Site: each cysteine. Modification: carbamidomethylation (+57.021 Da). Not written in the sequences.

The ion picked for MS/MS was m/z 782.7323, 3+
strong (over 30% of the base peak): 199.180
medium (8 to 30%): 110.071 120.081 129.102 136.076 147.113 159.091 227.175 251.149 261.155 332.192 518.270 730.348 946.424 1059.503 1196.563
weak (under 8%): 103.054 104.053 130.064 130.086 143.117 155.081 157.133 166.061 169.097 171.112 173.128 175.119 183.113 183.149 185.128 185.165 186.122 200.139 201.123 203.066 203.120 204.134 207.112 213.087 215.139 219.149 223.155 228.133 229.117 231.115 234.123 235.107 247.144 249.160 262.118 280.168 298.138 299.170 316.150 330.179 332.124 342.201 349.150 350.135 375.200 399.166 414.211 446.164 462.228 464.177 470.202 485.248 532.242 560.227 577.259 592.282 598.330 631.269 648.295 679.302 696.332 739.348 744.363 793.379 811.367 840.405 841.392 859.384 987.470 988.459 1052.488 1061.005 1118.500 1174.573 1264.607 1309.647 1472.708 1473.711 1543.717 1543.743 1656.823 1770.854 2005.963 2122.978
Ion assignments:
| m/z | ion |
|---|---|
| 147.11 | y1 +K |
| 204.13 | y2 +G |
| 261.16 | y3 +G |
| 332.19 | y4 +A |
| 518.27 | y5 +W |
| 730.35 | y7 +PD |
| 859.38 | y8 +E |
| 946.42 | y9 +S |
| 1059.50 | y10 +I |
| 1196.56 | y11 +H |
| 1309.65 | y12 +L |
| 1472.71 | y13 +Y |
| 1543.74 | y14 +A |
| 1656.82 | y15 +L |
| 1770.85 | y16 +N |
| 227.18 | b2 +LI |
| 342.20 | b3 +D |
| 129.10 | y1-H2O |
| 130.09 | y1-NH3 |
| 186.12 | y2-H2O |
| 841.39 | y8-H2O |
| 199.18 | a2 |
| 157.13 | internal LA-CO |
| 173.13 | internal IS-CO |
| 183.11 | internal IS-H2O |
| 185.13 | internal LA |
| 200.14 | internal NL-CO |
| 201.12 | internal IS |
| 203.07 | internal DS |
| 207.11 | internal SF-CO |
| 213.09 | internal PD |
| 223.16 | internal LH-CO |
| 228.13 | internal NL |
| 229.12 | internal ID |
| 234.12 | internal FN-CO |
| 235.11 | internal SF |
| 251.15 | internal LH |
| 262.12 | internal FN |
| 298.14 | internal IDS-H2O |
| 299.17 | internal NLA |
| 316.15 | internal IDS |
| 332.12 | internal DSF-H2O |
| 349.15 | internal SFN |
| 350.14 | internal DSF |
| 375.20 | internal FNL |
| 399.17 | internal PDW |
| 414.21 | internal YLH |
| 464.18 | internal DSFN |
| 470.20 | internal PDWA |
| 485.25 | internal AYLH |
| 110.07 | imm(H) |
| 120.08 | imm(F) |
| 136.08 | imm(Y) |
| 159.09 | imm(W) |
| 1473.71 | y13 13C |
Proposed peptides:
* LIDSFNLAYLHISEPDWAGGK (confidence 99%)
Elemental formula: C109H160N26O32; Precursor mass error: +2.5 ppm; Observed mass: 2345.175 Da

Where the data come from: Protease used: trypsin. These spectra were measured on Q Exactive. Fragments with a clear isotope pattern were recalculated as singly charged ions.